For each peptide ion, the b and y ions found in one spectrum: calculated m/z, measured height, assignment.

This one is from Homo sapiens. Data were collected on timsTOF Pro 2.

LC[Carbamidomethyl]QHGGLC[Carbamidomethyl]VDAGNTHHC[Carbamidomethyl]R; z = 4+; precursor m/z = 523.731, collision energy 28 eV
[335.150,7690] = y2; [472.209,2820] = y3; [476.712,1282] = y8++; [534.225,5771] = y9++
[596.261,3333] = b5; [609.267,1410] = y4; [653.282,1666] = b6; [766.366,2820] = b7
[824.358,10000] = y6; [881.380,5513] = y7

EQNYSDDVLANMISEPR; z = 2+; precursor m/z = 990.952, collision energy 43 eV
[258.108,3010] = b2; [272.172,2903] = y2; [372.151,4302] = b3; [401.214,2795] = y3
[488.246,8818] = y4; [535.215,2473] = b4; [601.330,3547] = y5; [732.371,6880] = y6
[846.414,4946] = y7; [852.301,4087] = b7; [917.451,10000] = y8; [951.369,1290] = b8
[1030.535,1075] = y9; [1064.453,1075] = b9; [1129.603,3010] = y10; [1135.490,2688] = b10
[1244.630,1075] = y11; [1249.533,1075] = b11; [1359.657,3979] = y12; [1380.574,3872] = b12
[1446.689,4946] = y13; [1609.753,1075] = y14

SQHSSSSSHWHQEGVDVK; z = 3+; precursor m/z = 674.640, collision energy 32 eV
[246.181,7744] = y2; [353.157,8169] = b3; [456.233,5635] = y8++; [463.192,7886] = b9++
[527.221,3521] = b5; [549.272,9297] = y9++; [556.231,1409] = b10++; [617.802,8594] = y10++
[624.761,2817] = b11++; [646.341,10000] = y6; [701.285,3381] = b7; [748.350,6479] = y13++
[753.311,8311] = b13++; [774.399,1831] = y7; [788.317,1971] = b8; [835.382,6055] = y15++
[888.870,3240] = b16++; [903.911,7324] = y16++; [911.458,1409] = y8

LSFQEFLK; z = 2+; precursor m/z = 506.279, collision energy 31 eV
[201.123,1694] = b2; [260.197,9663] = y2; [407.265,1694] = y3; [536.308,10000] = y4
[605.293,9150] = b5; [664.366,3560] = y5; [752.361,2203] = b6; [811.435,8306] = y6
[898.467,3728] = y7

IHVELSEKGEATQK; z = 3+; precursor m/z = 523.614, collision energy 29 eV
[240.134,2603] = b4++; [251.150,7480] = b2; [275.171,2277] = y2; [350.219,9512] = b3
[376.219,2683] = y3; [381.211,3821] = y7++; [445.733,5527] = y8++; [447.256,1870] = y4
[479.261,10000] = b4; [489.249,2357] = y9++; [545.791,2195] = y10++; [576.299,2764] = y5
[592.345,3901] = b5; [597.312,3416] = b11++; [610.312,1870] = y11++; [633.320,5771] = y6
[647.836,5039] = b12++; [659.846,9023] = y12++; [679.377,3416] = b6; [761.415,1708] = y7
[808.420,3984] = b7; [890.458,5771] = y8; [977.490,3821] = y9; [1090.574,5449] = y10

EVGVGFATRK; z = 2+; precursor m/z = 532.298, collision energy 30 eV
[286.140,1198] = b3; [303.214,4670] = y2; [404.262,1317] = y3; [475.299,1917] = y4
[622.367,1737] = y5; [679.389,10000] = y6; [835.478,3232] = y8; [934.547,1377] = y9

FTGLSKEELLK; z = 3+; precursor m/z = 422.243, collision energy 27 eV
[373.281,4126] = y3; [423.750,10000] = y7++; [480.292,4126] = y8++; [502.324,3809] = y4
[631.366,4126] = y5; [634.356,5396] = b6; [759.461,1587] = y6; [846.493,1746] = y7